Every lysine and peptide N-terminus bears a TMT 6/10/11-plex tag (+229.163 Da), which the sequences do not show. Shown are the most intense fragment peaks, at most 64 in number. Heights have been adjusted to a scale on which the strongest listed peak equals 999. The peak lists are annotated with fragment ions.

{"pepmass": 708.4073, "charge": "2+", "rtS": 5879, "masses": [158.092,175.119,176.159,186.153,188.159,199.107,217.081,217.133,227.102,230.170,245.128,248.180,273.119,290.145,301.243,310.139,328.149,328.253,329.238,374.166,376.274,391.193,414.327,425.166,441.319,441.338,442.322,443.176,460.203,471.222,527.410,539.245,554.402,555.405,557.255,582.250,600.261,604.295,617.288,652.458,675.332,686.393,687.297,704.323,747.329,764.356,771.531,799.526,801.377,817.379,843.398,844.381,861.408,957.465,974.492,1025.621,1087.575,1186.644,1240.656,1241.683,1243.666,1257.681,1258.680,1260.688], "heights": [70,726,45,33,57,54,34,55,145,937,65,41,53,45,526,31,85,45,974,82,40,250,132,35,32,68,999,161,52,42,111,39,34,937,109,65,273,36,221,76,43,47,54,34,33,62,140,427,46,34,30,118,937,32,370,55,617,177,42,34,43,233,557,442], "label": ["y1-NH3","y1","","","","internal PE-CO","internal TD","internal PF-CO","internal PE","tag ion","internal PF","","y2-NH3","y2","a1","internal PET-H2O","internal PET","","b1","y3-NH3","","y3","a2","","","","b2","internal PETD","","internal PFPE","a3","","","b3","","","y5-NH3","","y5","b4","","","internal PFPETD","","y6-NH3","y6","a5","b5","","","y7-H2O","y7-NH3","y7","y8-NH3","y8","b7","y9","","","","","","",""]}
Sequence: VILPFPETDR
Confidence: high, 99%
Modified residues: only the fixed ones
Precursor error: -1.6 ppm
Cleavages seen: 8 of 9
Protein match: RH49330p (Sccpdh2, Q9VG81)
Protein positions: 240-249
Protein's organism: Drosophila melanogaster
Order taken from the database: P6-E7

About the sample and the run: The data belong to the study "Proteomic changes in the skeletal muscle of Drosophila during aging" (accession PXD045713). Sampled organism(s): Drosophila melanogaster. Sample details: run type: fraction series; strain: w1118; material: thorax (skeletal muscle), male; mixed conditions: age 1 week and 8 weeks; fraction: 4. The digestion used trypsin. MS/MS on Orbitrap Fusion, fragmentation by HCD.